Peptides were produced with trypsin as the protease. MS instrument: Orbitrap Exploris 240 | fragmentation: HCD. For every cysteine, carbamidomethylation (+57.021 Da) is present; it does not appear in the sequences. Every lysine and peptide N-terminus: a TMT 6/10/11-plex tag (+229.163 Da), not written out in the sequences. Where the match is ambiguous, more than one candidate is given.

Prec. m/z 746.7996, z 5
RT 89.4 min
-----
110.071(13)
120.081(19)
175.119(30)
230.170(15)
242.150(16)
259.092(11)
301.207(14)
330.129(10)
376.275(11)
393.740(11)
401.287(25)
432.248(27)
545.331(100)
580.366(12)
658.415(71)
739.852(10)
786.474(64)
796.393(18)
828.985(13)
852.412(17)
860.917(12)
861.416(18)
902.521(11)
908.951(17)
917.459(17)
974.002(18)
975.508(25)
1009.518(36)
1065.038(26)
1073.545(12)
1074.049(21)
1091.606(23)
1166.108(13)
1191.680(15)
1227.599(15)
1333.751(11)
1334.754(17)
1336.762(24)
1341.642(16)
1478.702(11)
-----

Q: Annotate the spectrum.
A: 175.119 is y1 | 975.508 is y8 | 1227.599 is y10 | 1341.642 is y11 | 1478.702 is y12 | 739.852 is y12^2 | 796.393 is y13^2 | 860.917 is y14^2 | 917.459 is y15^2 | 974.002 is y16^2 | 1009.518 is y17^2 | 1073.545 is y18^2 | 432.248 is b2 | 545.331 is b3 | 658.415 is b4 | 786.474 is b5 | 908.951 is y15-17^2 | 1065.038 is y18-17^2 | 242.150 is IQ internal | 259.092 is EE internal | 330.129 is EEA internal | 110.071 is imm H | 230.170 is intact tag | 861.416 is y14^2 M+1 | 1074.049 is y18^2 M+1

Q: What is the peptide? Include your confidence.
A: MALIQLGSVEEAIQALIELHNHDLGENHHLR
Confidence: 0.98
Not ruled out: none

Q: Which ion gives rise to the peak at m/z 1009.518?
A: m/z 1009.518 is assigned as y17^2, that is, the last 17 residues (ALIELHNHDLGENHHLR), charge 2+.

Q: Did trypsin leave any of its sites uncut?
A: No missed cleavages.

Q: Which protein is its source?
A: Polypyrimidine tract-binding protein 3 (Ptbp3, Q8BHD7), residues 485 to 515.

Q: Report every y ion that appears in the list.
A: y1, y8, y10, y11, y12, y13, y14, y15, y16, y17 and y18.